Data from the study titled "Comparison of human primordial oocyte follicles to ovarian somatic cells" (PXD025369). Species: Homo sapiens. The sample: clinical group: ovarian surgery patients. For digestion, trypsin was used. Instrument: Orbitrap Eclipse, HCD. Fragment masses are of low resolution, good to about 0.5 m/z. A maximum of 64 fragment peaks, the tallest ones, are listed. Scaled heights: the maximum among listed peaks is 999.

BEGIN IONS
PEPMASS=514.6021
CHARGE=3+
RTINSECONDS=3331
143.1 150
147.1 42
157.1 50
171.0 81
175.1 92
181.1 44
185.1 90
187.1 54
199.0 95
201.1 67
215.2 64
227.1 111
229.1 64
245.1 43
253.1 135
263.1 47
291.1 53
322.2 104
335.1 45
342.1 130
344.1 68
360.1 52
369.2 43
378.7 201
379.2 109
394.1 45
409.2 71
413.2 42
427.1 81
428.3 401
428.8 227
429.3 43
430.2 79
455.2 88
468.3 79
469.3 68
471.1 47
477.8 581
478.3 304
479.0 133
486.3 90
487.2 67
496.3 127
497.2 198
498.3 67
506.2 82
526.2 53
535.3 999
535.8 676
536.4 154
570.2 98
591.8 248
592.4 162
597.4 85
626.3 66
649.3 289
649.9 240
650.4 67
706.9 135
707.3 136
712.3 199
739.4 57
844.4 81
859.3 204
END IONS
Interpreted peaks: {"y9++": 535.3, "y8++": 477.8, "y7++": 428.3, "y11++": 649.3, "y10++": 591.8, "y6++": 378.7, "y12++": 707.3, "y6+++": 253.1, "b3-H2O": 342.1, "b2-H2O": 227.1, "y5++": 322.2, "b5-H2O": 570.2, "y1": 175.1, "b4-H2O": 455.2, "b11-H2O++": 597.4, "b6++": 344.1, "y5-NH3": 626.3, "b3": 360.1, "b2": 245.1}
Peptide: EDDLDVVLSPQRR (prob. 99%)
Modified residues: none
Bonds covered: 9 of 12
Protein match: Eukaryotic translation initiation factor 4E transporter (EIF4ENIF1, Q9NRA8)